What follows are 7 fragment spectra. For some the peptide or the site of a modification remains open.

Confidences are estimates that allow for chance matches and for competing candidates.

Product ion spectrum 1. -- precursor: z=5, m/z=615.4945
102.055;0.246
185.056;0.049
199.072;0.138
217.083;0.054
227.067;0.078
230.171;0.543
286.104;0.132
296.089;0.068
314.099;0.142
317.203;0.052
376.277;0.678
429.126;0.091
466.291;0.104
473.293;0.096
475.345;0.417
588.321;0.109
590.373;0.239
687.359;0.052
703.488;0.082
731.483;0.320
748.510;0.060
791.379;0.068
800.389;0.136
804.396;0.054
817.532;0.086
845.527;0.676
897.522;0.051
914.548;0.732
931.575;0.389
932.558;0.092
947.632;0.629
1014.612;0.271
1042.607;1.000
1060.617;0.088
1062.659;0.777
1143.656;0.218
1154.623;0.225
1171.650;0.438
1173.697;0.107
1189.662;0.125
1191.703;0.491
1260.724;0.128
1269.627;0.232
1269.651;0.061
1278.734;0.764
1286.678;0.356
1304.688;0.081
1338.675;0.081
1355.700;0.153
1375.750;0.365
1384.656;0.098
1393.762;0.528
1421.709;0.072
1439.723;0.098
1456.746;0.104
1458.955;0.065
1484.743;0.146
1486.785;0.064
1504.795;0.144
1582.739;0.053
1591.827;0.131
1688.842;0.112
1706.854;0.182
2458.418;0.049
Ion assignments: 102.06 (Imm-E); 230.17 (cleaved tag); 317.20 (b1); 376.28 (y1); 473.29 (internal DK(tmt)); 475.35 (y2); 588.32 (internal DK(tmt)D); 590.37 (y3); 687.36 (b9-H3PO4++); 703.49 (a3); 731.48 (b3); 817.53 (a4); 845.53 (b4); 914.55 (b5-H2O); 932.56 (b5); 947.63 (y4); 1042.61 (b6-H2O); 1060.62 (b6); 1062.66 (y5); 1171.65 (b7-H2O); 1173.70 (y6-H2O); 1189.66 (b7); 1191.70 (y6); 1260.72 (y7-H3PO4); 1286.68 (b8-H2O); 1304.69 (b8); 1375.75 (y8-H3PO4); 1504.80 (y9-H3PO4)
Proposed sequence: (tmt)-SGK(tmt)NSQEDS(ph)EDS(ph)EDK(tmt)DVK(tmt) - 75% or (tmt)-SGK(tmt)NS(ph)QEDSEDS(ph)EDK(tmt)DVK(tmt) - 20%
These differ only in where the modification sits.

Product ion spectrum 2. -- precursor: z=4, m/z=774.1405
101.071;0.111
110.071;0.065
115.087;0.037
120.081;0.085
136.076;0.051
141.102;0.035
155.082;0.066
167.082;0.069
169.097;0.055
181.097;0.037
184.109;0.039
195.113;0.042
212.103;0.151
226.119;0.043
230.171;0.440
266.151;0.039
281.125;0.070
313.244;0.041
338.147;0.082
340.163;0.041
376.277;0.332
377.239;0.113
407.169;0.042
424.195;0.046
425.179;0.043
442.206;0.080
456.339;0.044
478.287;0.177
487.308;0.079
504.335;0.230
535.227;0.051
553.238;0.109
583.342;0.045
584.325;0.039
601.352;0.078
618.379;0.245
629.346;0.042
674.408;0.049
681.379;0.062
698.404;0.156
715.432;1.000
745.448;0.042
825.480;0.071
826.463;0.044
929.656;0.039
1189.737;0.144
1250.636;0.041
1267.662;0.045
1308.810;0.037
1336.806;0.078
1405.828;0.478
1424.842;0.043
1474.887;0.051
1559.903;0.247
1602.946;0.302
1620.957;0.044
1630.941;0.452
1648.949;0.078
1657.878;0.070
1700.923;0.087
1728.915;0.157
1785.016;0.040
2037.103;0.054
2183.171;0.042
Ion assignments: 101.07 (Imm-Q); 120.08 (Imm-F); 141.10 (internal AP-CO); 155.08 (internal PG); 169.10 (internal AP); 184.11 (internal PN-CO); 212.10 (internal PN); 226.12 (internal QP); 230.17 (cleaved tag); 340.16 (internal QPN); 376.28 (y1); 377.24 (b1); 478.29 (b2); 487.31 (y2-NH3); 504.34 (y2); 601.35 (y3-NH3); 618.38 (y3); 674.41 (b4); 698.40 (y4-NH3); 715.43 (y4); 745.45 (b5); 826.46 (y5-NH3); 1189.74 (b7); 1267.66 (y11-H3PO4); 1308.81 (a8); 1336.81 (b8); 1405.83 (b9-H3PO4); 1559.90 (b11-H3PO4); 1630.94 (b12-H3PO4); 1657.88 (b11); 1700.92 (a12); 1728.92 (b12); 1785.02 (b14-H3PO4)
Proposed sequence: (tmt)-FTPVASK(tmt)FS(ph)PGAPGGS(ph)GSQPNQK(tmt) - 70% or (tmt)-FTPVASK(tmt)FS(ph)PGAPGGSGS(ph)QPNQK(tmt) - 30%
These differ only in where the modification sits.

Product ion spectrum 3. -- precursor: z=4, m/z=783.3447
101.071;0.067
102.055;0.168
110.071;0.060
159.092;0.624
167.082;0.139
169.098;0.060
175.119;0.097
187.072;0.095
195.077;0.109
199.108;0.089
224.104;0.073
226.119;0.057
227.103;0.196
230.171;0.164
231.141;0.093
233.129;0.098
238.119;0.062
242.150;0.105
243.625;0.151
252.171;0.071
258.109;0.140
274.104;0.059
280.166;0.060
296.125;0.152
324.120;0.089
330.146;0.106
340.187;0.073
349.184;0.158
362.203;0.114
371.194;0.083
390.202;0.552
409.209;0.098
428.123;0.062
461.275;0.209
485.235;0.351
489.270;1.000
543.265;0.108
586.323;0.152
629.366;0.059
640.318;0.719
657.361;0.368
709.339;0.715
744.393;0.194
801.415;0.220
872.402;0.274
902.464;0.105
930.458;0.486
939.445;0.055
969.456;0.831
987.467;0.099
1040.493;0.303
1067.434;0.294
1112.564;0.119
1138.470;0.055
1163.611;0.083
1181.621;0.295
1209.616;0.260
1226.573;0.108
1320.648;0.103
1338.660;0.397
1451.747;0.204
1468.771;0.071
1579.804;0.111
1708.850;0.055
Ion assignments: 101.07 (Imm-Q); 102.06 (Imm-E); 110.07 (Imm-H); 159.09 (Imm-W); 169.10 (internal PA); 175.12 (y1); 187.07 (internal GE); 199.11 (internal PE-CO); 227.10 (internal PE); 230.17 (cleaved tag); 242.15 (internal LQ); 243.63 (y4++); 258.11 (internal QE); 274.10 (internal SGE); 340.19 (internal PEL); 349.18 (y3); 362.20 (a1); 371.19 (internal ELQ); 390.20 (b1); 428.12 (internal PYS(ph)); 461.28 (a2); 485.24 (y9-H3PO4++); 489.27 (b2); 543.27 (y5); 586.32 (b3); 629.37 (a4); 640.32 (y6); 657.36 (b4); 709.34 (y7-H3PO4); 744.39 (b5); 801.42 (b6); 872.40 (y8-H3PO4); 902.46 (a7); 930.46 (b7); 969.46 (y9-H3PO4); 1040.49 (y10-H3PO4); 1067.43 (y9); 1112.56 (b9-H3PO4); 1138.47 (y10); 1209.62 (b10-H3PO4); 1226.57 (y11-H3PO4); 1338.66 (b11-H3PO4); 1451.75 (b12-H3PO4); 1579.80 (b13-H3PO4); 1708.85 (b14-H3PO4)
Proposed sequence: (tmt)-C(cam)VPASGELS(ph)PELQEWAPYS(ph)PGHSSR - 99%

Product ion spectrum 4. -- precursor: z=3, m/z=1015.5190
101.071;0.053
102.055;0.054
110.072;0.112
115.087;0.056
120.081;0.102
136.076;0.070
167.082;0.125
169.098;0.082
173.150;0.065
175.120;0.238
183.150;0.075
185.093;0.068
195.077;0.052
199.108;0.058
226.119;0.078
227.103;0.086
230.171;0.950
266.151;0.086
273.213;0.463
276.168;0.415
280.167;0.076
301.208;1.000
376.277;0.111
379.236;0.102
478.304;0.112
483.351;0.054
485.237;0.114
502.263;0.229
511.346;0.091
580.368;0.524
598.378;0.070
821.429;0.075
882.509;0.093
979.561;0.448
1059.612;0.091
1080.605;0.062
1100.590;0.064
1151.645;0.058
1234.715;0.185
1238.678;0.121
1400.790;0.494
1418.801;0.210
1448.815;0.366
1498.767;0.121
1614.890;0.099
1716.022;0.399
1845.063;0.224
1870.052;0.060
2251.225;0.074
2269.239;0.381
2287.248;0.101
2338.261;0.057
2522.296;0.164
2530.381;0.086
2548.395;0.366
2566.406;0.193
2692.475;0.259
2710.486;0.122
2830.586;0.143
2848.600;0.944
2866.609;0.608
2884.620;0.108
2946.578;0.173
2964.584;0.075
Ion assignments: 102.06 (Imm-E); 175.12 (y1); 230.17 (cleaved tag); 266.15 (internal PPA); 273.21 (a1); 276.17 (y2); 301.21 (b1); 379.24 (internal PPAL); 478.30 (internal PPALV); 483.35 (a3); 485.24 (y4-NH3); 502.26 (y4); 511.35 (b3); 580.37 (b4-H3PO4); 882.51 (y8); 979.56 (y9); 1080.61 (y10); 1151.65 (y11); 1234.72 (b10-H3PO4); 1238.68 (y12); 1448.82 (y14); 1498.77 (b12-H3PO4); 1614.89 (y16-H3PO4); 2269.24 (y22-H3PO4)
Proposed sequence: (tmt)-APLS(ph)PSLNSRPS(ph)PISATPPALVPETR - 80% or (tmt)-APLSPS(ph)LNSRPS(ph)PISATPPALVPETR - 15%
These differ only in where the modification sits.

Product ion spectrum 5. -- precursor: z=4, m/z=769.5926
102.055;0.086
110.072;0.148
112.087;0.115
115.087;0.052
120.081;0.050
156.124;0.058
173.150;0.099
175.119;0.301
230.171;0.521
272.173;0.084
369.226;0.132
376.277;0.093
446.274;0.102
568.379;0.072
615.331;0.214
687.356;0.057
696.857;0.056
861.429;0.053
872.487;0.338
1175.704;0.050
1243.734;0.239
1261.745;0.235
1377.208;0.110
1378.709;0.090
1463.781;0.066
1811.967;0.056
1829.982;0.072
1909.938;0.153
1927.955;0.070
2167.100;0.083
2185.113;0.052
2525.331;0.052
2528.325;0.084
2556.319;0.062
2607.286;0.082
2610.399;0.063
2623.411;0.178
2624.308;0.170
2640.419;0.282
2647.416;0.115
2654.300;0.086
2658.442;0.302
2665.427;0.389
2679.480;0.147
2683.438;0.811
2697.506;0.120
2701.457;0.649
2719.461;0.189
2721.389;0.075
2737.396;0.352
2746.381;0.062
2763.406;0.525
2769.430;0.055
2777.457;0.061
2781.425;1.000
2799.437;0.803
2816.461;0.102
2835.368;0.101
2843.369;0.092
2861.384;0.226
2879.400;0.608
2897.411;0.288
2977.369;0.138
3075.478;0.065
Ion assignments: 102.06 (Imm-E); 230.17 (cleaved tag); 376.28 (y1); 861.43 (y11++); 1463.78 (y9)
Proposed sequence: (tmt)-TGVT(ph)S(ph)TSDSEEEGDDQEGEK(tmt)K(tmt) - 10% or (tmt)-TGVTS(ph)TS(ph)DSEEEGDDQEGEK(tmt)K(tmt) - 5% or (tmt)-TGVTS(ph)TSDS(ph)EEEGDDQEGEK(tmt)K(tmt) - 5% or (tmt)-TGVTS(ph)T(ph)SDSEEEGDDQEGEK(tmt)K(tmt) - 5% or none of these - 75%
These differ only in where the modification sits.

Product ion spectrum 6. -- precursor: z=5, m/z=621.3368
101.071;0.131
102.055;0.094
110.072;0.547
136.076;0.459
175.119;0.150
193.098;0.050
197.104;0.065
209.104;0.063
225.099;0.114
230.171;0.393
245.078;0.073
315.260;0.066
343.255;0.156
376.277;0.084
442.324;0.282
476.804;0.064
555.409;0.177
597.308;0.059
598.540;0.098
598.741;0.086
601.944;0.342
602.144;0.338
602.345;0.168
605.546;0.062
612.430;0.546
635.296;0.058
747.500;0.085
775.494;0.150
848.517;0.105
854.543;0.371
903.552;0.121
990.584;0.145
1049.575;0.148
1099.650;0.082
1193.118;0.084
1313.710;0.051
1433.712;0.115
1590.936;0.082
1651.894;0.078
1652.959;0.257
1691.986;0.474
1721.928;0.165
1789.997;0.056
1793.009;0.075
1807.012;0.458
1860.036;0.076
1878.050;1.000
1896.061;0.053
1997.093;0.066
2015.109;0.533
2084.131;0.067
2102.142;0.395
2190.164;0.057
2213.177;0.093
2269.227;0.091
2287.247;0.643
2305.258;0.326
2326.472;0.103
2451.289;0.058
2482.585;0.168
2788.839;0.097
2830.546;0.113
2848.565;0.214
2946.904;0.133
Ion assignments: 101.07 (Imm-Q); 110.07 (Imm-H); 136.08 (Imm-Y); 175.12 (y1); 197.10 (internal SH-CO); 209.10 (internal HA); 225.10 (internal SH); 230.17 (cleaved tag); 315.26 (a1); 343.26 (b1); 442.32 (b2); 555.41 (b3); 612.43 (b4); 747.50 (a5); 775.49 (b5); 848.52 (y5); 903.55 (b6); 990.58 (b7); 1313.71 (b10); 1590.94 (y11-H3PO4); 1691.99 (y12-H3PO4); 1807.01 (y13-H3PO4); 1878.05 (y14-H3PO4); 2015.11 (y15-H3PO4); 2102.14 (y16-H3PO4)
Proposed sequence: (tmt)-IVIGYQSHADTATK(tmt)SGS(ph)TTK(tmt)NR - 35% or (tmt)-IVIGYQSHADTATK(tmt)S(ph)GSTTK(tmt)NR - 30% or (tmt)-IVIGYQSHADTAT(ph)K(tmt)SGSTTK(tmt)NR - 20% or (tmt)-IVIGYQSHADT(ph)ATK(tmt)SGSTTK(tmt)NR - 5%
These differ only in where the modification sits.

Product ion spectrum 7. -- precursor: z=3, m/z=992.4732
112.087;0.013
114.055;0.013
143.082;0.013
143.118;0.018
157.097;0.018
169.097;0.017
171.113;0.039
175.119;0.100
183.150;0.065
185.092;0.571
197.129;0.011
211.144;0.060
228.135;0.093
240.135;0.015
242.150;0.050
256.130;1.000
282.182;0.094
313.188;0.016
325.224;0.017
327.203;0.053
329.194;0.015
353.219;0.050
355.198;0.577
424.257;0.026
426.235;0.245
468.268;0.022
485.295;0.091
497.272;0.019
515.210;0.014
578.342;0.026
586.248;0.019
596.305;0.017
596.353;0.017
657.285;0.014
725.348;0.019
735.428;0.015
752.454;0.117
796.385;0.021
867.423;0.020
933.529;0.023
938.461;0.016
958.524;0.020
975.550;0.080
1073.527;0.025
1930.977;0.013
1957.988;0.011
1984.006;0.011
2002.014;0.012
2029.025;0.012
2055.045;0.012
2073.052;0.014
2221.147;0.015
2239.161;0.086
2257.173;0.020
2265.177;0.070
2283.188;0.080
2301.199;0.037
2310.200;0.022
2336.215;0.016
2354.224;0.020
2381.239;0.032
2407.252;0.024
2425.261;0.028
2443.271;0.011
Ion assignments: 112.09 (Imm-R-NH3); 114.06 (b1); 143.08 (internal AA); 143.12 (internal AV-CO); 157.10 (a2); 169.10 (internal AP); 171.11 (internal AV); 175.12 (y1); 183.15 (internal PL-CO); 185.09 (b2); 197.13 (internal VP); 211.14 (internal PL); 228.14 (a3); 240.14 (internal AAP); 242.15 (internal AAV); 256.13 (b3); 282.18 (internal APL); 313.19 (internal AAVA); 327.20 (a4); 353.22 (internal AAPL); 355.20 (b4); 426.24 (b5); 468.27 (y4-NH3); 485.30 (y4); 497.27 (b6); 578.34 (internal PGLPGR); 735.43 (y7-NH3); 752.45 (y7); 975.55 (y10-H3PO4); 1073.53 (y10)
Proposed sequence: (ac)-AAAVAAPLAAGGEEAAATTS(ph)VPGS(ph)PGLPGRR - 45% or (ac)-AAAVAAPLAAGGEEAAATT(ph)SVPGS(ph)PGLPGRR - 25% or (ac)-AAAVAAPLAAGGEEAAAT(ph)TSVPGS(ph)PGLPGRR - 20%
These differ only in where the modification sits.

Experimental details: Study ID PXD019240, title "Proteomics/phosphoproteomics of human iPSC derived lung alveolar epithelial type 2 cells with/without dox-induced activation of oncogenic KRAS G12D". This one is from Homo sapiens. The proteins had been digested by trypsin. The measurements were made on Q Exactive HF-X. The peak lists were processed by MaxQuant, which moves fragments of known charge to their 1+ m/z.